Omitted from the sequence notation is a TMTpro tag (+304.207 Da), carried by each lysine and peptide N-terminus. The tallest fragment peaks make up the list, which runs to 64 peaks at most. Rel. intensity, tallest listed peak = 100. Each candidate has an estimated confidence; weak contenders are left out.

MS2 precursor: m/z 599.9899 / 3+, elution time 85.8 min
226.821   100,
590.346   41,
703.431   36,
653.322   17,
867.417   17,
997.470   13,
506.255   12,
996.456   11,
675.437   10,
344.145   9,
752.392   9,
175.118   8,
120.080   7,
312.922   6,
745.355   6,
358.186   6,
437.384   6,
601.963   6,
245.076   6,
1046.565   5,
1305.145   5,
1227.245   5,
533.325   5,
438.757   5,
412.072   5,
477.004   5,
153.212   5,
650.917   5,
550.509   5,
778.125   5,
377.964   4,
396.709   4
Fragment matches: 120.080 (immonium F), 175.118 (y1), 245.076 (int ED), 344.145 (int VED), 506.255 (y4), 533.325 (b2), 590.346 (b3), 653.322 (y5), 675.437 (a4), 703.431 (b4), 752.392 (y6), 867.417 (y7), 996.456 (y8), 1046.565 (b7)
Possible identities: {"DLGLVEDVFTTER": "99%"}
PTMs: only the fixed ones
Elemental formula: C73[13C]7H129N17[15N]2O27
Monoisotopic mass: 1796.9481 Da
Mass error: -0.1 ppm
Share of listed intensity explained: 50%
Backbone bonds with an ion: 9 of 12
From protein: Amidophosphoribosyltransferase (purF, Q6MIY5)
Precursor neutral mass: 1796.948 Da

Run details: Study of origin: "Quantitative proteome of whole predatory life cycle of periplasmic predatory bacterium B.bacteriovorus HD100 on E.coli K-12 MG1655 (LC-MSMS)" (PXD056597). In terms of species, the sample is from Bdellovibrio bacteriovorus HD100. The sample: strain: HD100 and K-12 MG1655; material: cell pellet; genotype: wild type; medium: Ca/HEPES buffer. Digest: trypsin. The experiment used Orbitrap Fusion Lumos as its mass spectrometer.